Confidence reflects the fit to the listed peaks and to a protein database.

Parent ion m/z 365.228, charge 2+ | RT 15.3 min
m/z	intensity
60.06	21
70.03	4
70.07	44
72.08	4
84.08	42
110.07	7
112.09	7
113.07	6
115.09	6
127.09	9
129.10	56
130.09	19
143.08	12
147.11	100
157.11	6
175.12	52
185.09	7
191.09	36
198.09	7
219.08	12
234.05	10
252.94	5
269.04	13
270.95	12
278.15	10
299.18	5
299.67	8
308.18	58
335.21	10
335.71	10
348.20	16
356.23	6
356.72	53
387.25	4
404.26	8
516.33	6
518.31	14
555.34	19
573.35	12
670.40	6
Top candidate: RAAKGAR
ID confidence: uncertain
Lower-ranked matches: n/a
Observed mass: 728.441 Da
Identified fragments: 84.08 = immonium K-NH3, 112.09 = immonium R-NH3, 157.11 = y1-H2O, 175.12 = y1, 356.23 = precursor-H2O++, 356.72 = precursor-NH3++, 555.34 = b6, 573.35 = y6

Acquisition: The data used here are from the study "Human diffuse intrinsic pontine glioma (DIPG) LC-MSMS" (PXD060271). Sampled organism(s): Homo sapiens. Experimental condition: material: cells; extract: anti-Flag immunoprecipitation. enzyme=trypsin. Instrument and fragmentation method: Q Exactive HF, HCD.